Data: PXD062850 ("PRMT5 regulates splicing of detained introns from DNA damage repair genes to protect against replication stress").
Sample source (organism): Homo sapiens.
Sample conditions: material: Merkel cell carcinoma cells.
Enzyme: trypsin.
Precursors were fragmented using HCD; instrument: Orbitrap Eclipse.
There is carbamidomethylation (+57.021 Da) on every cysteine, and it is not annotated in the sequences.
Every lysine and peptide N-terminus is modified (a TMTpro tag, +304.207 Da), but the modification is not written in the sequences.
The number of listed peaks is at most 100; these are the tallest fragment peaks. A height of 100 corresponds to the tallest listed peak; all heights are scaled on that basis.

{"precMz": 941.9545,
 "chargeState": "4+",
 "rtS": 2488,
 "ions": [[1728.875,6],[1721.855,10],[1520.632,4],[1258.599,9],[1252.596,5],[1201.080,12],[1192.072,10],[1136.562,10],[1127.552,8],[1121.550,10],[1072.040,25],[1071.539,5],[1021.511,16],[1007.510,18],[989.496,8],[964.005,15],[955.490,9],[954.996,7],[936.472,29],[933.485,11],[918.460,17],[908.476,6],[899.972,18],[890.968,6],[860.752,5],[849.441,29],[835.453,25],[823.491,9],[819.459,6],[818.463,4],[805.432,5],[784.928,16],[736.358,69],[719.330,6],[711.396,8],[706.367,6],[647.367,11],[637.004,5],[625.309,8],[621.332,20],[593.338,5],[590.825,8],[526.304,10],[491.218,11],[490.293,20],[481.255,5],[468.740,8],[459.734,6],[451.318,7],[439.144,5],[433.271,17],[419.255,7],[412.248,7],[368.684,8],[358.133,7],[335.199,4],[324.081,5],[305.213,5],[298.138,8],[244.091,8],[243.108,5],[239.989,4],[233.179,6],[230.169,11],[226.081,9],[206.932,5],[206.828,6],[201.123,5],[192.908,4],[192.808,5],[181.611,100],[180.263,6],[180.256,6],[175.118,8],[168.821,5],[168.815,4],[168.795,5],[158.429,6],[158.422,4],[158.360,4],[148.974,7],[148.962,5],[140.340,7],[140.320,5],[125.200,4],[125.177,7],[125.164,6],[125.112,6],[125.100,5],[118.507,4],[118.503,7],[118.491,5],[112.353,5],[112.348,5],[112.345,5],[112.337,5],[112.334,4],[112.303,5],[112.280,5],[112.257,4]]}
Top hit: QGMDLSANQDEETDQETFQLEIDRDTK
ID confidence: almost certain
Formula: C144[13C]14H252N38[15N]4O61S
Precursor mass error: -2.4 ppm
Intensity explained: 54%
Protein's organism: Homo sapiens
Labelled peaks: b4 (736.36), b6 (936.47), b5 (849.44), y15++ (1072.04), y11++ (835.45), b2 (490.29), b3 (621.33), y12++ (899.97), b7 (1007.51), b1 (433.27), b6-H2O (918.46), y14++ (1021.51), y10++ (784.93), y13++ (964.01), y17++ (1201.08), y8++ (647.37), y16++ (1136.56), y6++ (526.30), b8 (1121.55), y17-H2O++ (1192.07), y18++ (1258.60), y4 (823.49), y13-NH3++ (955.49), b7-H2O (989.50), y16-H2O++ (1127.55), int QD (244.09), y7++ (590.83), y9++ (711.40), y1 (451.32), int NQD (358.13), y4++ (412.25), y13-H2O++ (955.00), a6 (908.48), y12-H2O++ (890.97), b4-NH3 (719.33), int NQ (243.11), tag ion (305.21), a3 (593.34), int LS (201.12)